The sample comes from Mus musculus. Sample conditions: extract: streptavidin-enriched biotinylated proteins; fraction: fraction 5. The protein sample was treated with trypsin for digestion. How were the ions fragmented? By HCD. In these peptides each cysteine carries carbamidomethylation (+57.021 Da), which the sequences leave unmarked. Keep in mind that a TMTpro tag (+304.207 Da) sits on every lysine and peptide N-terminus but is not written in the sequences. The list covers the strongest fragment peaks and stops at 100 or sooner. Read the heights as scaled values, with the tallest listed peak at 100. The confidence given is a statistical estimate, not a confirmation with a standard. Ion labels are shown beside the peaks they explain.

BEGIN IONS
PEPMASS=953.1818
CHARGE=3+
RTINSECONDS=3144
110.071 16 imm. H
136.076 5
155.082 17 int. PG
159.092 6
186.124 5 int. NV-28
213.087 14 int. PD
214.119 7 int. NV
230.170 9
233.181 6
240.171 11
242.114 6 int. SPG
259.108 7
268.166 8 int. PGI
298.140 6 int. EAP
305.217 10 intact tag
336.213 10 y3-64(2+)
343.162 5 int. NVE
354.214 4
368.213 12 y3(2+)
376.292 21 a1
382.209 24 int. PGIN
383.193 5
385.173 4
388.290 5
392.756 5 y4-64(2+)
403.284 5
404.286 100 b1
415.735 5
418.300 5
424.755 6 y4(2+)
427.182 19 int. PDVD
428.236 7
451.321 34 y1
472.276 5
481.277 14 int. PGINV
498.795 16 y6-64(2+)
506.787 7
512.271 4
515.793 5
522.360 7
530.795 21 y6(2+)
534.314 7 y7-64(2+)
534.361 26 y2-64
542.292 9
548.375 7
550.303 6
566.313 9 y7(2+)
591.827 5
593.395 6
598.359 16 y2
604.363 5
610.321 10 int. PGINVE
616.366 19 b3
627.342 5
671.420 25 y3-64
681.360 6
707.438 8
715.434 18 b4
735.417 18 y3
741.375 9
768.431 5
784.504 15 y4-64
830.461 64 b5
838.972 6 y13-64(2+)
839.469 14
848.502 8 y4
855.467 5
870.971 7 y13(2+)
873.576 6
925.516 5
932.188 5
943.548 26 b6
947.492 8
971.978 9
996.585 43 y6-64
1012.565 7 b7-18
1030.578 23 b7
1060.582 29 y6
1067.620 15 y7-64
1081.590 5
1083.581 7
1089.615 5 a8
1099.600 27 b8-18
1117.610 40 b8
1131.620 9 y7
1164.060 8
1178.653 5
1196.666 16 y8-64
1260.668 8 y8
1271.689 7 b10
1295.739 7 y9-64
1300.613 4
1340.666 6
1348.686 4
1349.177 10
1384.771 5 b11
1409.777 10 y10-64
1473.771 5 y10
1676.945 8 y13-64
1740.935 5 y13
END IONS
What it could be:
#1 VPDVDISSPGINVEAPDIHM(ox)K | confident
PTMs: oxidation on M20; Formula: C113[13C]14H207N27[15N]4O40S; Calculated mass: 2856.5188 Da; Matched intensity: 76%; Bond coverage: 16 of 20; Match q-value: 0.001; Protein: AHNAK nucleoprotein (Ahnak, E9Q616); Position in protein: 4899-4919